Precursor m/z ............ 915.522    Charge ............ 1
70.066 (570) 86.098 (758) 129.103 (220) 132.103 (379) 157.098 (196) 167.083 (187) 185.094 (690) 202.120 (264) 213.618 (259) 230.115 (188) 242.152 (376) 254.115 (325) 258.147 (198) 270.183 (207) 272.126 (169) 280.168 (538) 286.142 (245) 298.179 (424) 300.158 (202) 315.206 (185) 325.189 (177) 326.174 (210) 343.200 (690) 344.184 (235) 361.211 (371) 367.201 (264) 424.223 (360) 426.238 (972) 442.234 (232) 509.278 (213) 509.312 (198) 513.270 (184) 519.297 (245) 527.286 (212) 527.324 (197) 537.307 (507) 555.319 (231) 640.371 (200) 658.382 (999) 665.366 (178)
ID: GLSPSIQTL
How sure: very strong, 98%
Modifications: none | Elemental formula: C40H70N10O14 | Calculated monoisotopic mass: 914.5073 Da | Matched intensity: 63% | Backbone bonds with an ion: 4 of 8 | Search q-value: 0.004 | Measured neutral mass: 914.515 Da | Residues the ladder does not order: G1-S3, P4-S5, Q7-T8
Annotated peaks: immonium P = 70.066, immonium L/I = 86.098, y1 = 132.103, internal-SPS-H2O = 254.115, b3 = 258.147, internal-SPS = 272.126, internal-LSP-H2O = 280.168, internal-LSP = 298.179, y3-H2O = 343.200, y3 = 361.211, b5-H2O = 424.223, internal-PSIQ = 426.238, b5 = 442.234, internal-PSIQT = 527.286, a6 = 527.324, b6-H2O = 537.307, b6 = 555.319, y6-H2O = 640.371, y6 = 658.382, b7-H2O = 665.366

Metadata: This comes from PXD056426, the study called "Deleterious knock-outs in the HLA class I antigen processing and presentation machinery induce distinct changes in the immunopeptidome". In terms of species, the sample is from Homo sapiens. Sample conditions: strain: HAP1; material: cultured cells; extract: HLA class I immunopeptides (W6/32 immunoprecipitation). No protease was added before measurement. Spectra from Q Exactive HF, fragmentation method HCD.